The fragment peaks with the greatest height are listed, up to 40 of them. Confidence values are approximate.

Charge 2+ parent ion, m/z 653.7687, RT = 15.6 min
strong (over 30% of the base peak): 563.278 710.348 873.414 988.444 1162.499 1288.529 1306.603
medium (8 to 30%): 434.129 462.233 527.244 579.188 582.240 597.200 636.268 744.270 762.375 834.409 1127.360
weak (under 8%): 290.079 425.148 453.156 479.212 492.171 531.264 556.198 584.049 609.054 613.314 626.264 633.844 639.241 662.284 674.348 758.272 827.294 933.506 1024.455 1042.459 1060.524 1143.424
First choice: GSC(pam)DYFTGETR [90%]
Modified residues: propionamide on C3; Explained intensity: 60%; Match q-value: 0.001; Observed mass: 1305.523 Da
Explained peaks: 462.233 is y4; 563.278 is y5; 710.348 is y6; 873.414 is y7; 988.444 is y8; 1162.499 is y9; 434.129 is b4; 597.200 is b5; 744.270 is b6; 579.188 is b5-H2O; 827.294 is b7-H2O

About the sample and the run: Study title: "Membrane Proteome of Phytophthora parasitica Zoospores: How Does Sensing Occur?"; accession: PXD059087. This sample is of Phytophthora nicotianae origin. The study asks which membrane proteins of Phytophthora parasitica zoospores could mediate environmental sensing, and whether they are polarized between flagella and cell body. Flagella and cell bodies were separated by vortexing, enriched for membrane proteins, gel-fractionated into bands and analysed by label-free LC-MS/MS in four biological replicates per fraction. The sample: material: zoospore cell body membrane fraction; time: zoospore stage; medium: V8 liquid medium, then 2% water agar for 7 days, zoospores released in water; extract: membrane-enriched (Mem-PER), SDS-PAGE gel band in-gel tryptic digest. Peptides were generated by digestion with trypsin. The spectra were recorded on timsTOF Pro.